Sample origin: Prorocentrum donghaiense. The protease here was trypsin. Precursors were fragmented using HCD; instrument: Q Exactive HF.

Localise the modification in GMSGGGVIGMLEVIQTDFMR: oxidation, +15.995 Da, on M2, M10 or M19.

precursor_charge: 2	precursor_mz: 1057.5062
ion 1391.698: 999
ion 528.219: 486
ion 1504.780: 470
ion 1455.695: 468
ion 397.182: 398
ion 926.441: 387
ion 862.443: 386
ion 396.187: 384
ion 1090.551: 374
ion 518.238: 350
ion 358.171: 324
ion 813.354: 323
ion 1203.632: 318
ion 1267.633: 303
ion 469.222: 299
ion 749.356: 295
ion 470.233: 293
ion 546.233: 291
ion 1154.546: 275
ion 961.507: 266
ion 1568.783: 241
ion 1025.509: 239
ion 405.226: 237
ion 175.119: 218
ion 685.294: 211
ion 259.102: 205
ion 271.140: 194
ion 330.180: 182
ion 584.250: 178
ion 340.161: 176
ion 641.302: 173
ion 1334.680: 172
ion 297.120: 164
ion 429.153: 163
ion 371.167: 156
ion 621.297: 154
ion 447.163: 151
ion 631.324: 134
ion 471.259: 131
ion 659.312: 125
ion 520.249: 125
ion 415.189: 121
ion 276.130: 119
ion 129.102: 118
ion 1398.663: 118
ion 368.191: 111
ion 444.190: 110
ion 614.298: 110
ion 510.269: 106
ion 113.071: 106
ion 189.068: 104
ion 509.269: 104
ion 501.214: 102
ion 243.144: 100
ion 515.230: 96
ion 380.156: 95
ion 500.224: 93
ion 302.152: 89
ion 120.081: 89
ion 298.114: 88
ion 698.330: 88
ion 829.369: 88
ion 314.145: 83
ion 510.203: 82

GMSGGGVIGMLEVIQTDFM(ox)R, with M19 as the site. Modification at M19 explains y6 at 813.354, y7 at 926.441 and y10 at 1267.633; modification at M10 does not. Evidence: y6 at 813.354, y7 at 926.441 and y12 at 1455.695. Fits M19. Does not fit M2.

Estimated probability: 99%
Interpreted peaks: {"120.081": "immonium F", "175.119": "y1", "189.068": "b2", "259.102": "int(SGGG)", "271.140": "int(GGGV)", "302.152": "int(IGM)", "405.226": "y3-64", "429.153": "b6-18", "447.163": "b6", "469.222": "y3", "518.238": "a7", "520.249": "y4-64", "528.219": "b7-18", "546.233": "b7", "584.250": "y4", "621.297": "y5-64", "631.324": "a8", "641.302": "b8-18", "659.312": "b8", "685.294": "y5", "698.330": "b9-18", "749.356": "y6-64", "813.354": "y6", "829.369": "b10-18", "862.443": "y7-64", "926.441": "y7", "961.507": "y8-64", "1025.509": "y8", "1090.551": "y9-64", "1154.546": "y9", "1203.632": "y10-64", "1267.633": "y10", "1334.680": "y11-64", "1391.698": "y12-64", "1398.663": "y11", "1455.695": "y12", "1504.780": "y13-64", "1568.783": "y13"}